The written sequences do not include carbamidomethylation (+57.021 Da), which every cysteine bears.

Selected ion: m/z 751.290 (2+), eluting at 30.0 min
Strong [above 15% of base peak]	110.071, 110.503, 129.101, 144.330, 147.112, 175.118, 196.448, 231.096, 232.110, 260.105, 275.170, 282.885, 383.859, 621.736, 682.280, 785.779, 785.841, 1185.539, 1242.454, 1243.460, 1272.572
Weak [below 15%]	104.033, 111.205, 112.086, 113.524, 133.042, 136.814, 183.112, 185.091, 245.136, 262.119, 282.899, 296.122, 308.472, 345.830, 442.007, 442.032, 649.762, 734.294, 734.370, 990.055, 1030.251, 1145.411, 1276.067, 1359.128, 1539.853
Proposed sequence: CVPSESCPCYDK
Assignment confidence: probable
Elemental formula: C60H92N16O23S3
Monoisotopic mass: 1500.5683 Da
Share of listed intensity explained: 37%
Bond coverage: 4 of 11
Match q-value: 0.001
Source protein: VWFD domain-containing protein (A0A671UB16)
Residues the ladder does not order: C1-V2, S4-C7, P8-D11
Identified fragments: y1-H2O (129.101), a1 (133.042), y1 (147.112), a2 (232.110), b2 (260.105), y10^2 (621.736), y5 (682.280), y9 (1145.411), y10 (1242.454), y10 13C (1243.460)

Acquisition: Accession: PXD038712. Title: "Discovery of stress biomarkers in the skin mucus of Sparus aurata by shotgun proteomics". Species sampled: Sparus aurata. Sample details: material: skin mucus; treatment: hypoxia. Protease: trypsin. Run on Q Exactive.